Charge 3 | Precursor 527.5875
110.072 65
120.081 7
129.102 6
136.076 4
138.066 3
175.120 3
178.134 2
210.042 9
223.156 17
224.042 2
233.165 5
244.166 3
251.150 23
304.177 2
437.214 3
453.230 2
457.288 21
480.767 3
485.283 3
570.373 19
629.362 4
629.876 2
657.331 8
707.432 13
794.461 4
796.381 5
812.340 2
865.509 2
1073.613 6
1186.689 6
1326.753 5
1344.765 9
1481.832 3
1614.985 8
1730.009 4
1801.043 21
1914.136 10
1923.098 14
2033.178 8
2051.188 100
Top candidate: ERVSQGIDNEFMR
Chance of being right: 0.90
Modifications: none
Chemical formula: C65H105N21O23S
Precursor error: -0.4 ppm
Matched intensity: 5%
Source protein: Lactate utilization protein B (lutB, O07021)
Protein's organism: Bacillus subtilis
Peak annotations:
- imm(F), 120.081
- y1, 175.120
- y3, 453.230
- b6, 657.331

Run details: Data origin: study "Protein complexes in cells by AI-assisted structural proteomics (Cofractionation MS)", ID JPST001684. Organism: Bacillus subtilis subsp. subtilis str. 168. The sample: strain: 168. Cleaved with trypsin. MS instrument: Q Exactive.